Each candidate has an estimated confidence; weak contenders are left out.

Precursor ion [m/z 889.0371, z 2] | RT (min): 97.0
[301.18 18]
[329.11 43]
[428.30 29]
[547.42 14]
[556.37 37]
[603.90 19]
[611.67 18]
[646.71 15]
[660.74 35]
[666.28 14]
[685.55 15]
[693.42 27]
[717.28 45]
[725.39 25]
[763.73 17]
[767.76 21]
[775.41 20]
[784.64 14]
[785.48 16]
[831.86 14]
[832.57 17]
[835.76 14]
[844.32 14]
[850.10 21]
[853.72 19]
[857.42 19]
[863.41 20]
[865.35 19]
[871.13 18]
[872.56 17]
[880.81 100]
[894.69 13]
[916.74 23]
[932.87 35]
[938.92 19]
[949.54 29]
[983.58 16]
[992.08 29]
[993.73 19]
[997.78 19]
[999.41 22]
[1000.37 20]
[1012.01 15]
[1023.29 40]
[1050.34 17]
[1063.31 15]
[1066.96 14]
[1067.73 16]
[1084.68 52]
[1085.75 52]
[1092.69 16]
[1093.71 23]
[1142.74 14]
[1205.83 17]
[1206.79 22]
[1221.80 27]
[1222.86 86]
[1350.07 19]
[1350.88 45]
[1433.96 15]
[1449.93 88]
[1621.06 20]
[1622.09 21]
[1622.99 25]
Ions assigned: 301.18 is a1, 329.11 is b1, 428.30 is b2, 556.37 is b3, 685.55 is y6, 693.42 is b4, 784.64 is y7, 1084.68 is y10, 1092.69 is b8, 1205.83 is b9, 1221.80 is y11
Best candidate: [TMT6plex]-VVQHSNVVINLIGR
Chance of being right: 99%
Competing matches: none
Mods: a TMT 6/10/11-plex tag on the N-terminus
Formula: C76[13C]4H138N23[15N]O21
Calculated monoisotopic mass: 1776.0573 Da
Precursor error: +1.3 ppm
Bond coverage: 7 of 13
From protein: NADH dehydrogenase [ubiquinone] 1 alpha subcomplex subunit 9, mitochondrial (NDUFA9, Q16795)

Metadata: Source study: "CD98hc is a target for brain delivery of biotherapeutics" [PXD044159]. organism=Homo sapiens. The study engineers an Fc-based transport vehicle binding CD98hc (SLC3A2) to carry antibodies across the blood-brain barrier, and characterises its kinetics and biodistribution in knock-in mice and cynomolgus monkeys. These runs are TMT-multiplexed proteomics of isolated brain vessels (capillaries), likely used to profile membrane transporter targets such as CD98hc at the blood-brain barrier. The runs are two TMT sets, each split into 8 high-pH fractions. Digested with trypsin. Fragmentation was carried out by CID, with Orbitrap Fusion as the instrument. Fragment tolerance: 0.5 m/z.